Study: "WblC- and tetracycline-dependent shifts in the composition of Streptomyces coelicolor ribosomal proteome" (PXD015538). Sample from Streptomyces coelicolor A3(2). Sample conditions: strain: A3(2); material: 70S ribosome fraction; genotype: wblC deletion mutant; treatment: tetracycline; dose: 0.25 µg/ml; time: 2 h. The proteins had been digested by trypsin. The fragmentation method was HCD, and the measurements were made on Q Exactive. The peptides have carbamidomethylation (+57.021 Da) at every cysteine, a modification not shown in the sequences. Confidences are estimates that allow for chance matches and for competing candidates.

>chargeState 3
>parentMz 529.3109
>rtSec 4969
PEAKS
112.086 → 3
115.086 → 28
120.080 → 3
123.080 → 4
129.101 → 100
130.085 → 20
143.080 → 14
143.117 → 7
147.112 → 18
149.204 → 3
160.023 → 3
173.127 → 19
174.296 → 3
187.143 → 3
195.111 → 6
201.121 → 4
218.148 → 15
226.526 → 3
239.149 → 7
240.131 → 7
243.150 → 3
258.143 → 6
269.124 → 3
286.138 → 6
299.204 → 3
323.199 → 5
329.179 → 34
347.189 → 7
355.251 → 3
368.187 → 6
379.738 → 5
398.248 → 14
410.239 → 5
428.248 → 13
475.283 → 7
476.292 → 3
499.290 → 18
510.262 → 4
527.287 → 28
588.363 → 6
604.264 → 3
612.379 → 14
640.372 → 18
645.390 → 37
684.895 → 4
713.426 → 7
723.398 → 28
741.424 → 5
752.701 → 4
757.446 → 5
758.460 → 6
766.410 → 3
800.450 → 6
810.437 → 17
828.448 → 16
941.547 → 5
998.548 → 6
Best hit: (carb)-VVRELTSLGLKEAK
Probability: 0.90
Lower-ranked matches: none
Elemental formula: C69H124N20O22 | Calculated mass: 1584.9199 Da | Backbone bonds with an ion: 12 of 13 | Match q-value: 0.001 | Observed mass: 1584.911 Da | Order not shown by the fragments: V2-R3
Marked peaks: 112.086 = imm. R-NH3, 115.086 = a1, 129.101 = y1-H2O, 130.085 = y1-NH3, 143.080 = b1, 147.112 = y1, 201.121 = y2-NH3, 218.148 = y2, 240.131 = int(KE-H2O), 258.143 = int(KE), 299.204 = int(GLK), 323.199 = y6++, 329.179 = y3-H2O, 347.189 = y3, 379.738 = y7++, 398.248 = b3, 428.248 = int(GLKE), 475.283 = y4, 510.262 = b4-NH3, 527.287 = b4, 588.363 = y5, 612.379 = a5, 640.372 = b5, 645.390 = y6, 684.895 = b12++, 713.426 = y13-H2O++, 723.398 = b6-H2O, 741.424 = b6, 758.460 = y7, 810.437 = b7-H2O, 828.448 = b7, 941.547 = b8, 998.548 = b9